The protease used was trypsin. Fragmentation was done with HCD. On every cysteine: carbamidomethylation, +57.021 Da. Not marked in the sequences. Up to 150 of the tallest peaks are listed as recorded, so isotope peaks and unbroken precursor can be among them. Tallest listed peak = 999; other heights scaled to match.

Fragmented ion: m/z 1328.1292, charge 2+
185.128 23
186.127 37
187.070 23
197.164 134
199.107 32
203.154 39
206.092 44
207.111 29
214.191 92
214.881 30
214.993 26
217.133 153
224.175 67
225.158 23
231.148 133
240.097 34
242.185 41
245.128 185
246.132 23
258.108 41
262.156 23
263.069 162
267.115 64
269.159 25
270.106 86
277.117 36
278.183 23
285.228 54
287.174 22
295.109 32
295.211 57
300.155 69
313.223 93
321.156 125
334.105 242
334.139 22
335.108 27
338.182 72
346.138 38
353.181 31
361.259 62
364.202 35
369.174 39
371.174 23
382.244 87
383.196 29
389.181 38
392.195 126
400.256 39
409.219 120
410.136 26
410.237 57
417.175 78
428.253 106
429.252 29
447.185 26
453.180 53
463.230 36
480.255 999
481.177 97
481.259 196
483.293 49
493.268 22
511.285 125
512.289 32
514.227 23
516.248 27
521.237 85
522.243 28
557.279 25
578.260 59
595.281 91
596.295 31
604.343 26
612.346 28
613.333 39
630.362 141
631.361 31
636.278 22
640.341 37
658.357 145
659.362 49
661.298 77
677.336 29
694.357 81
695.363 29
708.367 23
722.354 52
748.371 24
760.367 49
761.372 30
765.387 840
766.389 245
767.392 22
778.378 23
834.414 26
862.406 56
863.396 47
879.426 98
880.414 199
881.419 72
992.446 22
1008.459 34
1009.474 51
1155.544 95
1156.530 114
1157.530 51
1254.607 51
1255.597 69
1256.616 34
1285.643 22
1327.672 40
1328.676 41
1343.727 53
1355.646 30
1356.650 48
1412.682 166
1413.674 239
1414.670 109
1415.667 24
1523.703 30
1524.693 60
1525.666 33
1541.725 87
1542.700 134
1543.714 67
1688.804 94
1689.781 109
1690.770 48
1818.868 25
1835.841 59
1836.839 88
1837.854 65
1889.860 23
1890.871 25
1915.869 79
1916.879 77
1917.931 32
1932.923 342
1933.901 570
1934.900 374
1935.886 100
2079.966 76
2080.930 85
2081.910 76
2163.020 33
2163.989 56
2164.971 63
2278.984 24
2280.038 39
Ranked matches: {"KIADM[+15.9949]FPFFEGTVFEN[+0.9840]GIDAAYR": "very strong, 99%"}
Theoretical neutral mass: 2654.2363 Da; Intensity explained: 70%; Bond coverage: 20 of 22; Measured neutral mass: 2654.244 Da; Order not shown by the fragments: K1-I2, Y22-R23
Annotated peaks:
185.128: int(IA)
187.070: int(AD)
214.191: a2
217.133: int(FP-CO)
224.175: b2-H2O
225.158: b2-NH3
242.185: b2
245.128: int(FP)
246.132: int(FP) 13C
258.108: int(DAA)
263.069: int(DM[+15.9949])
267.115: int(M[+15.9949]F-CO)
277.117: int(FE)
285.228: a3
295.109: int(M[+15.9949]F)
295.211: b3-H2O
300.155: int(IAD)
313.223: b3
321.156: y2-NH3
334.105: int(ADM[+15.9949])
334.139: int(FEG)
335.108: int(ADM[+15.9949]) 13C
338.182: y2
392.195: y3-NH3
400.256: a4
409.219: y3
410.136: int(DM[+15.9949]F)
410.237: b4-H2O
428.253: b4
463.230: y4-NH3
480.255: y4
481.177: int(ADM[+15.9949]F)
481.259: y4 13C
511.285: b5-CH4SO
512.289: b5-CH4SO 13C
521.237: int(PFFE)
522.243: int(PFFE) 13C
557.279: b5-H2O
578.260: y5-NH3
595.281: y5
658.357: b6-CH4SO
659.362: b6-CH4SO 13C
694.357: a6
695.363: a6 13C
708.367: y6
722.354: b6
748.371: y7-NH3
765.387: y7
766.389: y7 13C
767.392: y7 13C2
862.406: y8-H2O
863.396: y8-NH3
879.426: b15-H2O²⁺
880.414: y8
881.419: y8 13C
992.446: y9-NH3
1009.474: y9
1156.530: y10
1157.530: y10 13C
1255.597: y11
1356.650: y12
1413.674: y13
1414.670: y13 13C
1415.667: y13 13C2
1524.693: y14-H2O
1525.666: y14-NH3
1542.700: y14
1543.714: y14 13C
1689.781: y15
1690.770: y15 13C
1836.839: y16
1837.854: y16 13C
1915.869: y17-H2O
1916.879: y17-H2O 13C
1933.901: y17
1934.900: y17 13C
2080.930: y18
2163.989: y19-CH4SO